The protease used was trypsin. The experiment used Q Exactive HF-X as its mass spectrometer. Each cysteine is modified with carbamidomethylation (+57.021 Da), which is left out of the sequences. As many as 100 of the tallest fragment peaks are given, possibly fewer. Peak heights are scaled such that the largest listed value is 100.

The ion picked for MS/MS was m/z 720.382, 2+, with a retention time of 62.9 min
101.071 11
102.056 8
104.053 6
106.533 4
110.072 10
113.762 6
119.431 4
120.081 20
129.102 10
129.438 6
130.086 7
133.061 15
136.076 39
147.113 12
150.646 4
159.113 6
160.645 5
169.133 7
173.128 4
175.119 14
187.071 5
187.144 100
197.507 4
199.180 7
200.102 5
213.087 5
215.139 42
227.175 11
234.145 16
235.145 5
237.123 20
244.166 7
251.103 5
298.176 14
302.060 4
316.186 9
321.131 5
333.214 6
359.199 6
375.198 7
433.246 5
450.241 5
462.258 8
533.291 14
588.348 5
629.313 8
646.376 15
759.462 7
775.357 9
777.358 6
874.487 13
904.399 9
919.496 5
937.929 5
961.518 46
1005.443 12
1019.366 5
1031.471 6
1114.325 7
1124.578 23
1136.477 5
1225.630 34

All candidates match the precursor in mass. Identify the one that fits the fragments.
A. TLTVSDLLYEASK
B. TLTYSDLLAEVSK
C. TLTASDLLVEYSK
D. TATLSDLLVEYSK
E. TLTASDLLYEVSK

Chosen: B (TLTYSDLLAEVSK). Matched b and y ions per candidate: 6 for A, 13 for B, 6 for C, 2 for D and 8 for E.

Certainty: 90%
Labelled peaks: [(147.113, "y1+"), (234.145, "y2+"), (333.214, "y3+"), (462.258, "y4+"), (533.291, "y5+"), (646.376, "y6+"), (759.462, "y7+"), (874.487, "y8+"), (961.518, "y9+"), (1124.578, "y10+"), (1225.630, "y11+"), (215.139, "b2+"), (316.186, "b3+"), (129.102, "y1-H2O+"), (130.086, "y1-NH3+"), (298.176, "b3-H2O+"), (187.144, "a2+"), (199.180, "int(LL-CO)"), (227.175, "int(LL)"), (251.103, "int(YS)"), (102.056, "Imm-E"), (136.076, "Imm-Y")]